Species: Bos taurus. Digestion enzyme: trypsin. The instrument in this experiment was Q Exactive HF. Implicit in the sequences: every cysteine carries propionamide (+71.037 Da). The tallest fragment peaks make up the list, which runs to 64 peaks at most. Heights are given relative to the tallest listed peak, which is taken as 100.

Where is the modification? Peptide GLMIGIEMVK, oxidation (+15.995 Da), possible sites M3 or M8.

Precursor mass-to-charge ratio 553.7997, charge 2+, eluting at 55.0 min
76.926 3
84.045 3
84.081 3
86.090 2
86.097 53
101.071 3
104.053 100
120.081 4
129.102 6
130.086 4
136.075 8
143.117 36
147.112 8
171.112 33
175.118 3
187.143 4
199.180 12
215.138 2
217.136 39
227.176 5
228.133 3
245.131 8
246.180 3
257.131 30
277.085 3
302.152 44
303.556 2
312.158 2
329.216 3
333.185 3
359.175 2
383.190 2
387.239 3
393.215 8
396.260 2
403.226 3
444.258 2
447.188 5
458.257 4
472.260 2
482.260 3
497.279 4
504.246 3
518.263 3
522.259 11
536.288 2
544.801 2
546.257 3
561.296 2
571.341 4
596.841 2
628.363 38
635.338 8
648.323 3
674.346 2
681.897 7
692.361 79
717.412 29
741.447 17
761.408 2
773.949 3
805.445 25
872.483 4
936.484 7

The site is M8, and the peptide is written GLMIGIEM[+15.9949]VK. The modification must be on M8, not on M3, to fit b3 at 302.152, y6 at 692.361 and y7 at 805.445.

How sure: 99%
Fragment ions: 84.045 (E-18 immonium), 84.081 (K-17 immonium), 86.097 (L/I immonium), 104.053 (M immonium), 129.102 (y1-18), 130.086 (y1-17), 143.117 (a2), 147.112 (y1), 171.112 (b2), 217.136 (LM-28 internal), 245.131 (LM internal), 246.180 (y2), 277.085 (EM[+15.9949] internal), 302.152 (b3), 329.216 (y3-64), 393.215 (y3), 403.226 (y7^2), 444.258 (a5), 447.188 (GIEM[+15.9949] internal), 458.257 (y4-64), 472.260 (b5), 504.246 (y4-18), 522.259 (y4), 571.341 (y5-64), 628.363 (y6-64), 635.338 (y5), 674.346 (y6-18), 692.361 (y6), 741.447 (y7-64), 805.445 (y7), 872.483 (y8-64), 936.484 (y8)